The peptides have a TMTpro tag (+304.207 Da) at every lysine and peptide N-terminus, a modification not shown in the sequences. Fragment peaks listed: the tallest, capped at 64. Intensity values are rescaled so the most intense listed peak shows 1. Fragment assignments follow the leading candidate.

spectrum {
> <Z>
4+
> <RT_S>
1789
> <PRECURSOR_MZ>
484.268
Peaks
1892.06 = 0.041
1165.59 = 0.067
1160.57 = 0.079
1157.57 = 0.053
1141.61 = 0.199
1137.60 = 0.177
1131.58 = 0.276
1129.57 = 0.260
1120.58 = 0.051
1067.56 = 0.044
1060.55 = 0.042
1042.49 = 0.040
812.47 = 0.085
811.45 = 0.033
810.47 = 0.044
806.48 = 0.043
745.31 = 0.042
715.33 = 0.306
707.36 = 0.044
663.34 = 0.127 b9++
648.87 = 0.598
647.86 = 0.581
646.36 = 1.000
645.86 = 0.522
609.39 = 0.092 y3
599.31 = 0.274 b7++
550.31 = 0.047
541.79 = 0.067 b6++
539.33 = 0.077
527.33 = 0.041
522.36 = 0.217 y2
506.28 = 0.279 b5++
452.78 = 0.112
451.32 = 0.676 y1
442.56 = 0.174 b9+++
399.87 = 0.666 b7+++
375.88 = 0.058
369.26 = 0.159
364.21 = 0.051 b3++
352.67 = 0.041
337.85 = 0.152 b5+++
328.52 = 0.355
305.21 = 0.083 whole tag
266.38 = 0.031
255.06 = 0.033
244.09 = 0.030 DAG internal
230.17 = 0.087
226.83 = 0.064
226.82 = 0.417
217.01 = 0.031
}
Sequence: HREFHADAGSAK
ID confidence: very strong, 99%
Runners-up: none
Calculated monoisotopic mass: 1933.0415 Da; Backbone bonds with an ion: 7 of 11; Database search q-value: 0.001; Neutral mass: 1933.043 Da; Order not shown by the fragments: H1-E3, F4-H5, A8-G9

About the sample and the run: Proteolysis: trypsin. Instrument: Orbitrap Fusion Lumos.